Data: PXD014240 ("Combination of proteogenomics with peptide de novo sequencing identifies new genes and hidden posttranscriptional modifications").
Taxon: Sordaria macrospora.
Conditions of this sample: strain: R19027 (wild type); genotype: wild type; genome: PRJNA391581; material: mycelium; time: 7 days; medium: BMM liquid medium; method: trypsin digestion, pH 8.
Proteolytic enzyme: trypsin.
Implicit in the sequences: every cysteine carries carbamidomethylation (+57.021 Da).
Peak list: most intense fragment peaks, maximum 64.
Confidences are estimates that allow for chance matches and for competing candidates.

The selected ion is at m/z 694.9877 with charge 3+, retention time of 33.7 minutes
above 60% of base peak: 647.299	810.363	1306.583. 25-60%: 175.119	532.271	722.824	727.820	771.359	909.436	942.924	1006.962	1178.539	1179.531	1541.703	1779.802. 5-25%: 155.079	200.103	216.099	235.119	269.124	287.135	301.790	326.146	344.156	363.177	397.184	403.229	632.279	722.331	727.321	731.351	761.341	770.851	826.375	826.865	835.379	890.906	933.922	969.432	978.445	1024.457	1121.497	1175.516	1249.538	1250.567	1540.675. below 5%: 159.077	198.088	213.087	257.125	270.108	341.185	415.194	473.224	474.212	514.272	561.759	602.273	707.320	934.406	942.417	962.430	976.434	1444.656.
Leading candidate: AGASQQPHGAGPDVYDELDR
How sure: high, 99%
Elemental formula: C87H131N27O33
Bonds covered: 15 of 19
Residues the ladder does not order: A1-A3, G9-A10, L18-D19
Fragment assignments: 175.12 -> y_1 +R | 403.23 -> y_3 +LD | 532.27 -> y_4 +E | 647.30 -> y_5 +D | 810.36 -> y_6 +Y | 909.44 -> y_7 +V | 1024.46 -> y_8 +D | 1121.50 -> y_9 +P | 1178.54 -> y_10 +G | 1306.58 -> y_12 +GA | 722.33 -> y_13²⁺ +H | 1540.68 -> y_14 +P | 770.85 -> y_14²⁺ | 942.42 -> y_17²⁺ +SQQ | 200.10 -> b_3 +AGA | 287.14 -> b_4 +S | 415.19 -> b_5 +Q | 962.43 -> b_11 | 826.38 -> y_15-NH3²⁺ | 1779.80 -> y_16-NH3 | 933.92 -> y_17-NH3²⁺ | 969.43 -> y_18-NH3²⁺ | 269.12 -> b_4-H2O | 397.18 -> b_5-H2O | 159.08 -> internal AS | 198.09 -> internal SQ-H2O | 213.09 -> internal PD | 216.10 -> internal SQ | 235.12 -> internal PH | 257.13 -> internal QQ | 270.11 -> internal GPD | 326.15 -> internal SQQ-H2O | 344.16 -> internal SQQ | 363.18 -> internal QPH